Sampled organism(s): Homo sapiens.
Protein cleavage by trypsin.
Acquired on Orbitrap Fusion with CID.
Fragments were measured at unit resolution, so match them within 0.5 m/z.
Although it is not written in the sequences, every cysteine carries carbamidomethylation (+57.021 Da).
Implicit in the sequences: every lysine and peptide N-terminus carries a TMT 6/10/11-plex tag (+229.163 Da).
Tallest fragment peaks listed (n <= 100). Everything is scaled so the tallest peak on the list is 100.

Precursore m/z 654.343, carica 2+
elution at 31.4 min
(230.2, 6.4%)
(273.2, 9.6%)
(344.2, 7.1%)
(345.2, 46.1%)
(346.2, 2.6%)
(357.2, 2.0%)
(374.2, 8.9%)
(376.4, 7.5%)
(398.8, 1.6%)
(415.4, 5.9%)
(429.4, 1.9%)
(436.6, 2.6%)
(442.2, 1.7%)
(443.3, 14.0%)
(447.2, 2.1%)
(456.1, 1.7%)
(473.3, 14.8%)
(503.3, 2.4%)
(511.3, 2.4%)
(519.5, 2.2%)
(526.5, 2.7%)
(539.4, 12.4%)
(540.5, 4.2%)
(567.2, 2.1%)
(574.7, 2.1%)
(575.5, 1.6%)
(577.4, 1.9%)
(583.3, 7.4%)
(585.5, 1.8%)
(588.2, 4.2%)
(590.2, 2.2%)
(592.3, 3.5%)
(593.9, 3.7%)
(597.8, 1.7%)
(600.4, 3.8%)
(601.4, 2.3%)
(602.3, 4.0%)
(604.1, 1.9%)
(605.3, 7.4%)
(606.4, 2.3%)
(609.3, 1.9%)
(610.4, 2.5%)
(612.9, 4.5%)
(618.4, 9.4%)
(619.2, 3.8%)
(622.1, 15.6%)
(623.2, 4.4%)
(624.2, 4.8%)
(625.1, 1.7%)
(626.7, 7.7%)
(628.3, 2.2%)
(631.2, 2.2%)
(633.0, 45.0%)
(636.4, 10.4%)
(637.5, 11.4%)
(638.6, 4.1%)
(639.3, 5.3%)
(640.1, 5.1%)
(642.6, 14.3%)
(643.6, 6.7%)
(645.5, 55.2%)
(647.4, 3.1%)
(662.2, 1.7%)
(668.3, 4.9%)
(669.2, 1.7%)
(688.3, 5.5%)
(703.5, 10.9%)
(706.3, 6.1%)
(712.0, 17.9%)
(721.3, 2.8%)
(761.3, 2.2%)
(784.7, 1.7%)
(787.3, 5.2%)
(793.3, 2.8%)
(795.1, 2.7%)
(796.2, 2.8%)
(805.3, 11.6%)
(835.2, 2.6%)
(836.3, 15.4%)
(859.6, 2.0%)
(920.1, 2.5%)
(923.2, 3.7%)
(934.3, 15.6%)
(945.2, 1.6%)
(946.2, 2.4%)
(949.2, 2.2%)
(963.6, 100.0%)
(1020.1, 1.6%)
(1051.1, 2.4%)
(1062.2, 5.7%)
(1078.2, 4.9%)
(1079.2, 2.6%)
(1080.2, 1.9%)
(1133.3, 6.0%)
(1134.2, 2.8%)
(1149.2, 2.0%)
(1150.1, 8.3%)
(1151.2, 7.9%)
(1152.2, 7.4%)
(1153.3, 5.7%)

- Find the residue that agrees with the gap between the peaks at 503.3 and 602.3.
  Spacing 99.0 -> valine (V), residue mass 99.1.

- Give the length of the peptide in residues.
  It has 9 residues.

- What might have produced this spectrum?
  * DPYTVEQAR (99%)

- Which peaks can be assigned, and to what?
  345.2 = b1; 374.2 = y3; 473.3 = y8-H2O++; 503.3 = y4; 602.3 = y5; 605.3 = b3; 606.4 = b3 isotope; 645.5 = prec-H2O++; 688.3 = b4-H2O; 703.5 = y6; 706.3 = b4; 787.3 = b5-H2O; 805.3 = b5; 934.3 = b6; 963.6 = y8

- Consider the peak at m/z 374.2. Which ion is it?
  The peak at m/z 374.2 comes from y3, that is, the last 3 residues (QAR), charge 1+.